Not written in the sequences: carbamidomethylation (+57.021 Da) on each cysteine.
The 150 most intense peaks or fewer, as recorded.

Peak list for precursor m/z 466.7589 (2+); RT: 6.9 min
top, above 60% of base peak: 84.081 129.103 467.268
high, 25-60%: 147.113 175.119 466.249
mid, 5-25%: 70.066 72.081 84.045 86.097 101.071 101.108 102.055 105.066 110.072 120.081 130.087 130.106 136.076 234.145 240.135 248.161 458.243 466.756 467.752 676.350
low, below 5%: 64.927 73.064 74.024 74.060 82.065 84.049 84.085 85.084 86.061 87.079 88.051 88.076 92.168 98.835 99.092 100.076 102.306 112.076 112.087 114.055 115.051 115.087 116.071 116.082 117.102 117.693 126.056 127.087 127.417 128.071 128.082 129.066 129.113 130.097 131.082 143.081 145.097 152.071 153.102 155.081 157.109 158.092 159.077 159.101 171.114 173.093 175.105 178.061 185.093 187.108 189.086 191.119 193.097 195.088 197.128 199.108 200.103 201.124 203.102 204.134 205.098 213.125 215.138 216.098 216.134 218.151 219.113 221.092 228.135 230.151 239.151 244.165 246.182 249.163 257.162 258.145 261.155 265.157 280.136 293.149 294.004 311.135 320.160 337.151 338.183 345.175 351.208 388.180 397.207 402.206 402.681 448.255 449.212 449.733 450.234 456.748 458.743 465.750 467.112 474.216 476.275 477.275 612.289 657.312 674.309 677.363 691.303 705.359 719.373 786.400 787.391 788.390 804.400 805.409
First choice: KQAEIESK, very likely, 95%
PTMs: none
Molecular formula: C39H69N11O15
Monoisotopic mass: 931.4975 Da
Mass error: +6.2 ppm
Cleavages seen: 4 of 7
Protein match: Paralemmin-1 (Palm, Q9Z0P4)
Position in protein: 24-31
Organism: Mus musculus
Residues whose order the peaks leave open: K1-Q2, A3-E4, I5-E6
Annotated peaks: 84.045 (imm. E-H2O); 84.081 (imm. K-NH3); 85.084 (imm. K-NH3 iso1); 86.097 (imm. L/I); 101.071 (imm. Q); 101.108 (a1); 102.055 (imm. E); 129.103 (y1-H2O); 130.087 (y1-NH3); 147.113 (y1); 216.134 (y2-H2O); 234.145 (y2); 239.151 (b2-H2O); 240.135 (b2-NH3); 257.162 (b2); 345.175 (y3-H2O); 458.243 (p-NH3(2+)); 458.743 (p-NH3(2+) iso1); 466.756 (p(2+)); 476.275 (y4); 676.350 (y6); 786.400 (b7); 787.391 (y7-NH3); 788.390 (y7-NH3 iso1)

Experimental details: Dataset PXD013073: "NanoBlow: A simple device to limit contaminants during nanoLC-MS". The biological material was derived from Mus musculus. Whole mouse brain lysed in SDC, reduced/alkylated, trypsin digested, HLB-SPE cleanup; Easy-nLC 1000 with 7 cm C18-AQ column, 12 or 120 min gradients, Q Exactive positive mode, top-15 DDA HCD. Sample details: material: brain tryptic digest; dose: 500 ng peptide injected. The digestion used trypsin. Peptides were fragmented with HCD and the spectra were recorded on Q Exactive.